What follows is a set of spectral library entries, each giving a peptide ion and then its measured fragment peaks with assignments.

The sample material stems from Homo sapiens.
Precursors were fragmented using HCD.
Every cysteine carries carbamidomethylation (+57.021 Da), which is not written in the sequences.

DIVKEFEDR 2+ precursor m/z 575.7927
120.081 3 F immonium
129.103 56
141.103 3
156.102 3
158.092 5 y1-NH3
175.105 2
175.120 50 y1
183.113 3
183.150 2
195.114 2
199.182 6
201.124 100 a2
228.172 17 int(VK)
229.119 56 b2
240.135 2
241.119 2
273.121 5 y2-NH3
290.147 35 y2
328.188 5 b3
357.215 3 int(VKE)
403.688 3 y6-NH3 2+
405.213 2 int(KEF)
412.203 19 y6 2+
419.190 6 y3
461.738 16 y7 2+
518.281 2 y8 2+
518.798 2
566.259 55 y4
585.327 7 b5
649.285 3
677.291 23 y5-H2O
695.303 79 y5
721.220 2
733.437 2
737.426 2
823.398 85 y6
825.394 2
905.444 2 y7-NH3
922.466 40 y7
923.483 15
Conf.: 99%

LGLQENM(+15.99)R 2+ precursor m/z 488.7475
126.752 5
129.103 31
131.118 6
136.076 12
143.118 32 a2
146.417 6
153.497 5
171.113 39 b2
175.119 17 y1
228.272 8
242.149 14 int(LQ)
261.656 7
284.198 8 b3
300.660 11
322.152 9 y2
334.102 8
338.148 30 y5-H2O 2+
347.154 31 y5 2+
372.199 16 y3-CH4SO
436.198 36 y3
501.244 59 y4-CH4SO
503.252 11
546.029 10
565.239 88 y4
612.273 16
629.297 77 y5-CH4SO
657.334 10
676.271 20 y5-NH3
693.302 100 y5
742.383 19 y6-CH4SO
783.778 11
799.407 98 y7-CH4SO
806.382 11 y6
809.018 11
848.502 13
858.585 10
863.409 89 y7
Conf.: 99%

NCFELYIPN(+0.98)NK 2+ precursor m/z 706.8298
120.081 7 F immonium
129.102 8 y1-H2O
132.077 24
136.076 7 Y immonium
147.113 5 y1
158.092 4
175.119 4
213.087 5 int(PN(+0.98))
226.119 4
243.133 3 int(EL)
244.129 5 y2-NH3
247.086 8 a2
258.054 5 b2-NH3
261.156 31 y2
275.081 30 b2
277.118 7 int(FE)
277.155 4 int(LY)
280.111 6
313.129 3
314.113 4
327.130 10 int(PN(+0.98)N)
328.114 4
331.140 8
345.140 4
376.183 9 y3
390.202 10 int(FEL)
406.197 5 int(ELY)
422.149 11 b3
437.148 6 int(CFE)
438.198 4
455.225 5 y4-H2O
456.209 10 y4-NH3
473.235 100 y4
525.270 4
534.165 4 b4-NH3
551.191 8 b4
586.320 14 y5
749.383 5 y6
862.469 6 y7
991.507 3 y8
Conf.: 95%

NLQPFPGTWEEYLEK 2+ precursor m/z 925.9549
101.072 91 Q immonium
120.081 23 F immonium
129.103 12 y1-H2O
136.076 15 Y immonium
147.113 13 y1
175.120 9
183.114 6
200.140 79 a2
217.134 19 int(PF-CO)
228.135 57 b2
242.150 12 int(LQ)
245.129 13 int(PF)
245.160 14
256.129 5 int(PGT)
280.129 5
297.156 5
321.156 6
322.139 6
338.184 15 b3-H2O
339.167 18 b3-NH3
356.152 5
356.194 100 b3
400.219 7
587.826 12
617.291 13 y10-H2O 2+
626.300 44 y10 2+
627.294 5
681.344 5 y5
700.301 6
748.355 7 y12 2+
799.433 26
803.385 27 y13-H2O 2+
810.389 7 y6
865.432 6
996.465 6 y7
1105.477 5
1155.542 6
1251.590 64 y10
1398.655 7 y11
1495.713 93 y12
Conf.: 99%